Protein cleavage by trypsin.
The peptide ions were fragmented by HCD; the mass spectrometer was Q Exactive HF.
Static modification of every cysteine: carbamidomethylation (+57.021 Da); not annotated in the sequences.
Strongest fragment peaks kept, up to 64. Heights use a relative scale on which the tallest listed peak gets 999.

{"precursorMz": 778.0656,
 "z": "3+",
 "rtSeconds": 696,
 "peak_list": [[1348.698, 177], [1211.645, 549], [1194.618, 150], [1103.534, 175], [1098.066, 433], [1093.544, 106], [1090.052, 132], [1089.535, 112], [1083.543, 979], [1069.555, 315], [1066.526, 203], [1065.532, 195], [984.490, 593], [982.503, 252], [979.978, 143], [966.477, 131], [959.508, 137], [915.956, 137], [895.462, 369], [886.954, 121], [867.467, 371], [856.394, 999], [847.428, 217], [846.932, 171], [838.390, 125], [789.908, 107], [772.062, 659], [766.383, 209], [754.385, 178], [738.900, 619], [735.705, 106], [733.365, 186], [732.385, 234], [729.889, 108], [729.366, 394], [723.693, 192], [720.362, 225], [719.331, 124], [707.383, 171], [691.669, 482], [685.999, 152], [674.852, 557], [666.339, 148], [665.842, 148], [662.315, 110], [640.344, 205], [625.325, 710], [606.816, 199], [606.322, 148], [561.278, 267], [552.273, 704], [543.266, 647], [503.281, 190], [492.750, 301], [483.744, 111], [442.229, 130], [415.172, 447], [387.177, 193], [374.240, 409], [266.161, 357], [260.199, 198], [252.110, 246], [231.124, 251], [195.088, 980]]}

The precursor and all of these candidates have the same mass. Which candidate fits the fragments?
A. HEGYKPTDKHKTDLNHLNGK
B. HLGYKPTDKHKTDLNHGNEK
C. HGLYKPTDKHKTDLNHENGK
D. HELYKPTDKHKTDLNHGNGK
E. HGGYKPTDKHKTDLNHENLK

E (HGGYKPTDKHKTDLNHENLK).

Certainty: 0.99
Annotation:
b2	195.088
b3	252.110
y2	260.199
internal-KH	266.161
y3	374.240
a4	387.177
b4	415.172
internal-KPTD	442.229
b9-H2O(2+)	483.744
b9(2+)	492.750
y4	503.281
b5	543.266
b10-H2O(2+)	552.273
b10(2+)	561.278
y10(2+)	606.322
b11(2+)	625.325
y5	640.344
y11-H2O(2+)	665.842
y11-NH3(2+)	666.339
y11(2+)	674.852
internal-PTDKHK	707.383
y12-H2O(2+)	729.889
b13(2+)	733.365
y12(2+)	738.900
y6	754.385
parent-H2O(3+)	772.062
b14(2+)	789.908
b8-H2O	838.390
b15(2+)	846.932
b15(2+) isotope	847.428
b8	856.394
y7	867.467
y15-NH3(2+)	886.954
y15(2+)	895.462
y16(2+)	959.508
b9-H2O	966.477
b17(2+)	979.978
y8	982.503
b9	984.490
y9-H2O	1065.532
y9-NH3	1066.526
y18(2+)	1069.555
y9	1083.543
b19(2+)	1093.544
y19(2+)	1098.066
b10-H2O	1103.534
y10-NH3	1194.618
y10	1211.645
y11	1348.698